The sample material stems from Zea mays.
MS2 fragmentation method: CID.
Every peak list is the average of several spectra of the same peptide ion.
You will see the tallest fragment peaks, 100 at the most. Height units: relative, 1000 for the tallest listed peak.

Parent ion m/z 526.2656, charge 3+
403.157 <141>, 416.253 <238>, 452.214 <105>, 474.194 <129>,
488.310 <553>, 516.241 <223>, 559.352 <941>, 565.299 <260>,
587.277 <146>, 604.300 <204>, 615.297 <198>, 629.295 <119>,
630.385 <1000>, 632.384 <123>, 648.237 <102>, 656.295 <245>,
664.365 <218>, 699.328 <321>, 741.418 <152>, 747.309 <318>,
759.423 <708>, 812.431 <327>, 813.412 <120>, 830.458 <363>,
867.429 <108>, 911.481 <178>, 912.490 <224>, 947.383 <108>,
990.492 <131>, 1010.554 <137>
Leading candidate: IGVMDAC(+57.02)AEAASIIR (prob. 99%)
Mods: carbamidomethylation on C7 | Chemical formula: C65H113N19O22S2
Marked peaks:
mz,ion
488.310,y4
559.352,y5
630.385,y6
759.423,y7
830.458,y8
990.492,y9
516.241,b5
587.277,b6
747.309,b7
947.383,b9
741.418,y7-H2O
403.157,GVMD internal